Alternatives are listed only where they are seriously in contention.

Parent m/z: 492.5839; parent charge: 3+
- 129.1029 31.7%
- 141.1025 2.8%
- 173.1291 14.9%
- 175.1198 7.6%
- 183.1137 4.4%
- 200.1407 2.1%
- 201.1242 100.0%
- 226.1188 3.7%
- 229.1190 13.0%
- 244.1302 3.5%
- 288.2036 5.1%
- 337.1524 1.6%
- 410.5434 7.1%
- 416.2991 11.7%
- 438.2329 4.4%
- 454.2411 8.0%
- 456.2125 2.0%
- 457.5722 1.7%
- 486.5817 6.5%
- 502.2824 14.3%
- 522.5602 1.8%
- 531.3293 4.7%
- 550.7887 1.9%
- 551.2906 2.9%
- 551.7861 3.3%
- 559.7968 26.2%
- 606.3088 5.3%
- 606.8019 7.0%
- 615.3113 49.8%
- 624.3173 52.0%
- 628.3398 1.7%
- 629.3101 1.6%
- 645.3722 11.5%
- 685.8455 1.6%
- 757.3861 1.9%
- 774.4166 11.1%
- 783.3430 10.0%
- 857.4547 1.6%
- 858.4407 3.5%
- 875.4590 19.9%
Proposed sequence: DLEDKTENDKIR
Posterior probability: 99%
Modifications: none; Formula: C60H102N18O25; Backbone bonds with an ion: 11 of 11; Protein: Neuronal-specific septin-3 (SEPTIN3, Q9UH03); Taxon: Homo sapiens; Order taken from the database: none
What each peak is:
- 129.1029 31.7% "?"
- 141.1025 2.8% "?"
- 173.1291 14.9% "?"
- 175.1198 7.6% "y1"
- 183.1137 4.4% "?"
- 200.1407 2.1% "y3-NH3++"
- 201.1242 100.0% "a2"
- 226.1188 3.7% "?"
- 229.1190 13.0% "b2"
- 244.1302 3.5% "int. DK"
- 288.2036 5.1% "y2"
- 337.1524 1.6% "?"
- 410.5434 7.1% "?"
- 416.2991 11.7% "y3"
- 438.2329 4.4% "y7++"
- 454.2411 8.0% "y11+++"
- 456.2125 2.0% "?"
- 457.5722 1.7% "?"
- 486.5817 6.5% "p-H2O+++"
- 502.2824 14.3% "y8++"
- 522.5602 1.8% "?"
- 531.3293 4.7% "y4"
- 550.7887 1.9% "y9-H2O++"
- 551.2906 2.9% "?"
- 551.7861 3.3% "?"
- 559.7968 26.2% "y9++"
- 606.3088 5.3% "?"
- 606.8019 7.0% "?"
- 615.3113 49.8% "y10-H2O++"
- 624.3173 52.0% "y10++"
- 628.3398 1.7% "y5-NH3"
- 629.3101 1.6% "?"
- 645.3722 11.5% "y5"
- 685.8455 1.6% "?"
- 757.3861 1.9% "y6-NH3"
- 774.4166 11.1% "y6"
- 783.3430 10.0% "?"
- 857.4547 1.6% "y7-H2O"
- 858.4407 3.5% "y7-NH3"
- 875.4590 19.9% "y7"

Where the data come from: organism=Homo sapiens. For these spectra the fragmentation method was HCD.